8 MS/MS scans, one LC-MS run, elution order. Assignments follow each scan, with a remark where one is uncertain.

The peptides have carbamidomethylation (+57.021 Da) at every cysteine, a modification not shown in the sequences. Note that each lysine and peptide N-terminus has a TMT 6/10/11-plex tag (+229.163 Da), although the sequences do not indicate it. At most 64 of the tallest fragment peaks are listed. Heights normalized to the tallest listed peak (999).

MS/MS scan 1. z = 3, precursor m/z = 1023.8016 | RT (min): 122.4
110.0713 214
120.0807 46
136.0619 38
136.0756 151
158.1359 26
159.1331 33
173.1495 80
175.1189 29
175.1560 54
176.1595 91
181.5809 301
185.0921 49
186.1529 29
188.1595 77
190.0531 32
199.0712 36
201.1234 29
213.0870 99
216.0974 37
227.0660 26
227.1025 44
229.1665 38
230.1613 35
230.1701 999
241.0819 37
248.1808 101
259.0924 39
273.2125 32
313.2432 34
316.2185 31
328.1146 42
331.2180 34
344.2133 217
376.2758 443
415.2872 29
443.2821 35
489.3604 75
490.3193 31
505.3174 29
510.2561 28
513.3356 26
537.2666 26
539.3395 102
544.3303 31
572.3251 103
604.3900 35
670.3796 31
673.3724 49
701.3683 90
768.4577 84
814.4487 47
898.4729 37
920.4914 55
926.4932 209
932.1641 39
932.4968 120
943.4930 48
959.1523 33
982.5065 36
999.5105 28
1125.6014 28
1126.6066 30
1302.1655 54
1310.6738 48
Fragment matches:
| m/z | ion |
|---|---|
| 230.1701 | tag ion |
| 376.2758 | y1 |
| 344.2133 | b1 |
| 136.0756 | immonium Y |
| 572.3251 | b3 |
| 539.3395 | y2 |
| 701.3683 | b4 |
| 673.3724 | a4 |
| 943.4930 | b6 |
| 814.4487 | b5 |
| 898.4729 | y5 |
| 443.2821 | b2 |
| 316.2185 | a1 |
| 670.3796 | y3 |
| 544.3303 | a3 |
| 1126.6066 | b8-H3PO4 isotope |
| 415.2872 | a2 |
| 1125.6014 | b8-H3PO4 |
Matches:
- NVEELES[Phospho]LKS[Phospho]AGDT[Phospho]NNMYK (prob. 0.90)

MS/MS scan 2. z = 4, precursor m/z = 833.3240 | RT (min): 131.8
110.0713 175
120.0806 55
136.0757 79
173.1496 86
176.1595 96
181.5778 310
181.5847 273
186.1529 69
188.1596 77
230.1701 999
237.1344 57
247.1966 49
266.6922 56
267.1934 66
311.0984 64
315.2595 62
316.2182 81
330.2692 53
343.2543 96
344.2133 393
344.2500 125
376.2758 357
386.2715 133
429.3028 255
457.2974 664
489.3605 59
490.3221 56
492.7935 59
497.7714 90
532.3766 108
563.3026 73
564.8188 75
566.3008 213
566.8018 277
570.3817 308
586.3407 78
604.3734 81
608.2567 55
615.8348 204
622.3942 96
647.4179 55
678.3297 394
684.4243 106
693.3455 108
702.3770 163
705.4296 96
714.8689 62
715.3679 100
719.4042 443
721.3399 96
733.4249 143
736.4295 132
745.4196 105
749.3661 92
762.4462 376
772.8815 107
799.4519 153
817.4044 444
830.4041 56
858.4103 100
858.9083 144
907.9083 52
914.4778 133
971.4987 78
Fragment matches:
| m/z | ion |
|---|---|
| 230.1701 | tag ion |
| 457.2974 | b2 |
| 344.2133 | b1 |
| 376.2758 | y1 |
| 570.3817 | b3 |
| 566.8018 | y7-H3PO4++ isotope |
| 429.3028 | a2 |
| 566.3008 | y7-H3PO4++ |
| 615.8348 | y8-H3PO4++ |
| 110.0713 | immonium H |
| 799.4519 | b5 |
| 914.4778 | b6 |
| 532.3766 | y2 |
| 684.4243 | b4 |
| 497.7714 | y6-H3PO4++ |
| 316.2182 | a1 |
| 971.4987 | b7 |
| 266.6922 | y2++ |
| 120.0806 | immonium F |
Matches:
- NILNDDGS[Phospho]S[Phospho]DGNDT[Phospho]DVHS[Phospho]MFDRK (prob. 0.85)

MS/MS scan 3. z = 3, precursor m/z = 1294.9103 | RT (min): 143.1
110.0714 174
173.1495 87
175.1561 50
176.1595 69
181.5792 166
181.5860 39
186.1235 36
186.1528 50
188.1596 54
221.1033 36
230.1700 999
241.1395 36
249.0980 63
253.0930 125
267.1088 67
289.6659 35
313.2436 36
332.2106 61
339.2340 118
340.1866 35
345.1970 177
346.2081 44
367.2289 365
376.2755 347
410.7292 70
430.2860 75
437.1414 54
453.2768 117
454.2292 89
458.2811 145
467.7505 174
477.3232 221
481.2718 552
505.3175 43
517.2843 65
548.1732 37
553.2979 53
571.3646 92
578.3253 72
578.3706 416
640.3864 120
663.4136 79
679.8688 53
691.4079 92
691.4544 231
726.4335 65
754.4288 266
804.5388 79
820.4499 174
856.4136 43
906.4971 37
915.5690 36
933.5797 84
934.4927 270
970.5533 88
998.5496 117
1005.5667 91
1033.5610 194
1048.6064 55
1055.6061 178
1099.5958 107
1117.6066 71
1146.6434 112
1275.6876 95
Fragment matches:
| m/z | ion |
|---|---|
| 230.1700 | tag ion |
| 481.2718 | b2 |
| 578.3706 | y3 |
| 367.2289 | b1 |
| 376.2755 | y1 |
| 934.4927 | b6 |
| 691.4544 | y4 |
| 477.3232 | y2 |
| 1033.5610 | b7 |
| 820.4499 | b5 |
| 110.0714 | immonium H |
| 467.7505 | b6++ |
| 253.0930 | internal HD |
| 339.2340 | a1 |
| 453.2768 | a2 |
| 1146.6434 | b8 |
| 1275.6876 | b9 |
| 691.4079 | b4 |
| 1005.5667 | a7 |
| 454.2292 | internal NPLE |
| 933.5797 | y6 |
| 804.5388 | y5 |
| 663.4136 | a4 |
| 578.3253 | b3 |
| 410.7292 | b5++ |
| 267.1088 | internal EH |
| 517.2843 | b7++ |
| 249.0980 | internal EH-H2O |
| 1048.6064 | y7 |
| 553.2979 | internal PLENV |
| 346.2081 | b4++ |
| 856.4136 | b13-H3PO4++ |
| 906.4971 | a6 |
| 241.1395 | b2++ |
| 915.5690 | y6-H2O |
| 340.1866 | internal PLE |
| 289.6659 | b3++ |
Matches:
- HNPLENVIEHDS[Phospho]DS[Phospho]TTFLS[Phospho]NDDEIITTK (prob. 0.25)
- HNPLENVIEHDS[Phospho]DSTT[Phospho]FLS[Phospho]NDDEIITTK (prob. 0.20)
- HNPLENVIEHDS[Phospho]DST[Phospho]TFLS[Phospho]NDDEIITTK (prob. 0.15)
- HNPLENVIEHDS[Phospho]DS[Phospho]TT[Phospho]FLSNDDEIITTK (prob. 0.15)

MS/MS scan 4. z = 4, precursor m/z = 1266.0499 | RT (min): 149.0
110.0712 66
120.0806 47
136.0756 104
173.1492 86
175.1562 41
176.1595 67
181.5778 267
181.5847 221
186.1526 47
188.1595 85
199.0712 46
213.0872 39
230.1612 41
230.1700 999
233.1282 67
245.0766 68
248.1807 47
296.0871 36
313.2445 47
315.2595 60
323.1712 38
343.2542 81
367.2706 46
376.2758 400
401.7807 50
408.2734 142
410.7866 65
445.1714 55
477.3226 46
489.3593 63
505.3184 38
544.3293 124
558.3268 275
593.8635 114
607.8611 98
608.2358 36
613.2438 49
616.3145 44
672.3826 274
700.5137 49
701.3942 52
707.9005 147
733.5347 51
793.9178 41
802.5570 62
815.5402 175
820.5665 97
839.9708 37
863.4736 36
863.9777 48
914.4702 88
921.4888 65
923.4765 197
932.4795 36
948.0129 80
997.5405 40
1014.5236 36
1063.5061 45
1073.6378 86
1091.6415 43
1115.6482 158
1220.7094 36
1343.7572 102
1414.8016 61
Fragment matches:
| m/z | ion |
|---|---|
| 230.1700 | tag ion |
| 376.2758 | y1 |
| 558.3268 | b6++ |
| 672.3826 | b8++ |
| 815.5402 | b3 |
| 1115.6482 | b6 |
| 707.9005 | b9++ |
| 408.2734 | b3++ |
| 136.0756 | immonium Y |
| 1343.7572 | b8 |
| 607.8611 | b7++ |
| 820.5665 | y3 |
| 343.2542 | b1 |
| 245.0766 | internal DE |
| 410.7866 | y3++ |
| 802.5570 | y3-H2O |
| 1414.8016 | b9 |
| 315.2595 | a1 |
| 701.3942 | y8-H3PO4++ |
| 733.5347 | y2 |
| 401.7807 | y3-H2O++ |
| 700.5137 | b2 |
| 863.9777 | b12-H3PO4++ isotope |
| 120.0806 | immonium F |
| 367.2706 | y2++ |
| 1091.6415 | y6-H3PO4 |
| 213.0872 | internal DP |
| 863.4736 | b12-H3PO4++ |
Matches:
- LKDEGNVEALT[Phospho]DDGEEGS[Phospho]INEADPYS[Phospho]DYFS[Phospho]SDSKK (prob. 0.10)
- LKDEGNVEALT[Phospho]DDGEEGS[Phospho]INEADPYS[Phospho]DYFSS[Phospho]DSKK (prob. 0.10)
- LKDEGNVEALT[Phospho]DDGEEGSINEADPY[Phospho]S[Phospho]DYFS[Phospho]SDSKK (prob. 0.10)
- LKDEGNVEALT[Phospho]DDGEEGSINEADPY[Phospho]S[Phospho]DYFSS[Phospho]DSKK (prob. 0.10)

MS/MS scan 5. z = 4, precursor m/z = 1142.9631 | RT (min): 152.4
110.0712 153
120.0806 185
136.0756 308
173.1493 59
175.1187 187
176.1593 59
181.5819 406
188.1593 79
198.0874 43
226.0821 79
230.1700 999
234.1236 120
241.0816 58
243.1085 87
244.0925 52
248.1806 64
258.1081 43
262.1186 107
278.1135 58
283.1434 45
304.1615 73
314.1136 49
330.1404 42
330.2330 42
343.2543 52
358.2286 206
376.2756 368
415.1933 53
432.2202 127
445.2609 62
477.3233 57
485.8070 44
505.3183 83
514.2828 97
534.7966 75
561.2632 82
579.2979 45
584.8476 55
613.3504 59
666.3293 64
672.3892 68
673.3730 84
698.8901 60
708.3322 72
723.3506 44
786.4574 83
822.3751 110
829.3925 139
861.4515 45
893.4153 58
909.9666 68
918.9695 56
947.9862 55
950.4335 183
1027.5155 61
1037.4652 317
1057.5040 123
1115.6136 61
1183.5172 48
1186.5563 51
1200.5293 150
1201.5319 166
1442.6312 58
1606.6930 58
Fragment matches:
| m/z | ion |
|---|---|
| 230.1700 | tag ion |
| 1037.4652 | y9 |
| 136.0756 | immonium Y |
| 358.2286 | b1 |
| 175.1187 | y1 |
| 120.0806 | immonium F |
| 950.4335 | y8 |
| 1201.5319 | y10 isotope |
| 1200.5293 | y10 |
| 432.2202 | y3 |
| 822.3751 | y6 |
| 514.2828 | b3-H3PO4 |
| 243.1085 | internal GAN |
| 561.2632 | y4 |
| 534.7966 | b5++ |
| 304.1615 | y2 |
| 708.3322 | y5 |
| 445.2609 | b2 |
| 613.3504 | b4-H3PO4 |
| 1442.6312 | y12 |
| 893.4153 | y7 |
| 415.1933 | y3-NH3 |
| 485.8070 | b5-H3PO4++ |
| 330.2330 | a1 |
| 330.1404 | internal SGAN |
Matches:
- QSS[Phospho]VKS[Phospho]QNNAS[Phospho]GENFS[Phospho]QMNFYNQYSGANFEQER (prob. 0.35)
- QSS[Phospho]VKS[Phospho]QNNAS[Phospho]GENFSQMNFY[Phospho]NQYSGANFEQER (prob. 0.20)
- QSS[Phospho]VKSQNNAS[Phospho]GENFS[Phospho]QMNFY[Phospho]NQYSGANFEQER (prob. 0.20)
- QSS[Phospho]VKS[Phospho]QNNASGENFS[Phospho]QMNFY[Phospho]NQYSGANFEQER (prob. 0.15)

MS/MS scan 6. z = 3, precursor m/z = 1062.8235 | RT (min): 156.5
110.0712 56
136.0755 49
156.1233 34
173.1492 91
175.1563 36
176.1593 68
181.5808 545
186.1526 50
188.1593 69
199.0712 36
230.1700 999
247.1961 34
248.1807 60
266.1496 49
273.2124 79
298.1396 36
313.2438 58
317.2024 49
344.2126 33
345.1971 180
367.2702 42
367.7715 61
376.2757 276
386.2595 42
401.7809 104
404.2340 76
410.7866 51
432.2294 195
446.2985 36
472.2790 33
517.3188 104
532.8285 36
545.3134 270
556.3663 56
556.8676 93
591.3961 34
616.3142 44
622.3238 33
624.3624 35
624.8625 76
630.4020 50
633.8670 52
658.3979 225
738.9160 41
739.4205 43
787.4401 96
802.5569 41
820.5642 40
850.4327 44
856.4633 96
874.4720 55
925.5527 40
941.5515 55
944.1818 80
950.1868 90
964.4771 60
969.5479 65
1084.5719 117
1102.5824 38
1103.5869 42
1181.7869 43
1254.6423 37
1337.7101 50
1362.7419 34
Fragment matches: none made
Matches: unidentified

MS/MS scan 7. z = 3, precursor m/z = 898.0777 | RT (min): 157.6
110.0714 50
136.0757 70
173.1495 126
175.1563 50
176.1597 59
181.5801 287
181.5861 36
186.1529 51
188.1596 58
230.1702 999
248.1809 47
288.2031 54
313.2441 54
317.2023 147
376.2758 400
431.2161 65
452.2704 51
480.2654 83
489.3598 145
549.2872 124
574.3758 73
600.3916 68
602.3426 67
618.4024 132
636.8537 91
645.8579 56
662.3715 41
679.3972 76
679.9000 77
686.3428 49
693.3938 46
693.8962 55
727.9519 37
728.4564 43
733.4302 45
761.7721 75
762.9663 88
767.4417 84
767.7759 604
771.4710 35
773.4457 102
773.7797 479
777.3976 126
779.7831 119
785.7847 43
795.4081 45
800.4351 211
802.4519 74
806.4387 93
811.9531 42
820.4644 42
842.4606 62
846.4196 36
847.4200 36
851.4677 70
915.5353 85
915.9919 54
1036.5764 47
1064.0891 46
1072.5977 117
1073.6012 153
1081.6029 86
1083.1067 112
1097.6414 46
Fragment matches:
| m/z | ion |
|---|---|
| 230.1702 | tag ion |
| 376.2758 | y1 |
| 317.2023 | b1 |
| 489.3598 | y2 |
| 618.4024 | y3 |
| 777.3976 | b5-H3PO4 |
| 549.2872 | b3-H3PO4 |
| 915.5353 | y6-H3PO4 |
| 480.2654 | b2 |
| 802.4519 | y5-H3PO4 |
| 136.0757 | immonium Y |
| 600.3916 | y3-H2O |
| 452.2704 | a2 |
| 733.4302 | y4 |
| 662.3715 | b4-H3PO4 |
Matches:
- SYS[Phospho]LDS[Phospho]KS[Phospho]IIS[Phospho]DELK (prob. 0.98)

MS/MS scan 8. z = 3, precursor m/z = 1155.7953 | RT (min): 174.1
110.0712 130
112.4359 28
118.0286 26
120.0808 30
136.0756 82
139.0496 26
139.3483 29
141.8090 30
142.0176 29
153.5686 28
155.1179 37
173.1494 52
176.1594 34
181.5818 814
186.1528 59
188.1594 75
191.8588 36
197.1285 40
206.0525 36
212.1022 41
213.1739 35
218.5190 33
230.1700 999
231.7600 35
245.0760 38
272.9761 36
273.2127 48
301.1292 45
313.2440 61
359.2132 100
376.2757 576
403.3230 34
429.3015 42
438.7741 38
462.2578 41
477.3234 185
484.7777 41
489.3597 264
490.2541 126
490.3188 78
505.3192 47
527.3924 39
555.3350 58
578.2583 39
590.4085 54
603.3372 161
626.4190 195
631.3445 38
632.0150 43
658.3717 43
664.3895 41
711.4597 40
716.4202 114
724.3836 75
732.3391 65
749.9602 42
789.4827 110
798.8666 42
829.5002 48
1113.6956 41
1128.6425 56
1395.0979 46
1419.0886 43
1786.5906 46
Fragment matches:
| m/z | ion |
|---|---|
| 230.1700 | tag ion |
| 376.2757 | y1 |
| 489.3597 | y2 |
| 626.4190 | y3 |
| 110.0712 | immonium H |
| 789.4827 | y4 |
| 359.2132 | b1 |
| 136.0756 | immonium Y |
| 555.3350 | b3-CH4SO |
Matches:
- EM[Oxidation]LLLS[Phospho]DS[Phospho]NS[Phospho]S[Phospho]STCDDENIYHLK (prob. 0.05)
- EM[Oxidation]LLLS[Phospho]DS[Phospho]NS[Phospho]SS[Phospho]TCDDENIYHLK (prob. 0.05)
- EM[Oxidation]LLLS[Phospho]DS[Phospho]NSS[Phospho]S[Phospho]TCDDENIYHLK (prob. 0.05)
- EM[Oxidation]LLLS[Phospho]DSNS[Phospho]S[Phospho]S[Phospho]TCDDENIYHLK (prob. 0.05)

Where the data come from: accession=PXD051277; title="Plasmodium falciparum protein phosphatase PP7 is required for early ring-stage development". The sample material stems from Plasmodium falciparum 3D7. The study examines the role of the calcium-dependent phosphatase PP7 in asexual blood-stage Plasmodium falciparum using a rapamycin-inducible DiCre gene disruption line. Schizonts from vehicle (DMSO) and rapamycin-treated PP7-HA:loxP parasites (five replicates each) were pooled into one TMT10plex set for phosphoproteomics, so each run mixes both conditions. Sample conditions: strain: 3D7 DiCre PP7-HA:loxP; material: schizonts (saponin-lysed parasite pellet); medium: RPMI 1640 with Albumax II in human erythrocytes; extract: SMOAC phosphopeptide enrichment, basic reversed-phase fractionation; tmt channels: vehicle (DMSO) vs rapamycin-induced PP7 disruption, 5 each; fraction: fraction 4. The peptides come from proteins digested with trypsin. Fragmentation by HCD; spectra measured on Orbitrap Eclipse.